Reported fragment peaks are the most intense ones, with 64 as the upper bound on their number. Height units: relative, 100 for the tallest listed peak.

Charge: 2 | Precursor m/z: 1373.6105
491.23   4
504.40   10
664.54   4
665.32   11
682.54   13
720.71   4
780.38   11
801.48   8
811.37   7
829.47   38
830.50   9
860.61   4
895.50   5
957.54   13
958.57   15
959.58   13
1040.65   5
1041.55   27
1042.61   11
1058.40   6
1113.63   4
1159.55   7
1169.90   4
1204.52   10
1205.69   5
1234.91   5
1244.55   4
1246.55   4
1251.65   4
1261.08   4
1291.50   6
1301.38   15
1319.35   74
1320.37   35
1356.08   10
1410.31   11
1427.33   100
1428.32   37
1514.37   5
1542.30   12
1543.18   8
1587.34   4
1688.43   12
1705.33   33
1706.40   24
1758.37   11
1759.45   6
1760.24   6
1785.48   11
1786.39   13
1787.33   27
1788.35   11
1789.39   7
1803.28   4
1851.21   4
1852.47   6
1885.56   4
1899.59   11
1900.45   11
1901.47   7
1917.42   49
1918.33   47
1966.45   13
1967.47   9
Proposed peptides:
1. AHLSIC(cam)FPDYDGPNTYDDAGNYIK	90%
Molecular formula: C122H172N30O41S
Calculated mass: 2745.2017 Da
Error: +1.7 ppm
Cleavages seen: 8 of 23
Source protein: G protein subunit alpha transducin 1 (Gnat1, D3ZSS5)
Protein's organism: Rattus norvegicus
Precursor neutral mass: 2745.206 Da
Fragment matches: 665.32 y6, 780.38 y7, 1058.40 y9, 1427.33 y13, 1542.30 y14, 1705.33 y15, 1917.42 y17, 829.47 b7, 1204.52 b10, 1319.35 b11, 1587.34 b14, 1688.43 b15, 1966.45 b17, 1410.31 y13-NH3, 1899.59 y17-H2O, 1301.38 b11-H2O, 830.50 b7 M+1, 1205.69 b10 M+1, 1320.37 b11 M+1, 1428.32 y13 M+1, 1543.18 y14 M+1, 1706.40 y15 M+1, 1900.45 y17-H2O M+1, 1918.33 y17 M+1, 1967.47 b17 M+1

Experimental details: The sample was prepared from Rattus norvegicus. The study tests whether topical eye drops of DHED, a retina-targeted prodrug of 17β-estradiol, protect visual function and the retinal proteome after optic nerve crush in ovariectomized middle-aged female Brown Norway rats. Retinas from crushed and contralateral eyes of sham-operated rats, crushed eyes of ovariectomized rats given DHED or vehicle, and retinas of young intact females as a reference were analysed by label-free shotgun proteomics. Conditions of this sample: strain: Brown Norway; material: retina. Digestion protease: trypsin. The peptides were measured on LTQ Orbitrap Velos. Fragment tolerance: 0.5 m/z.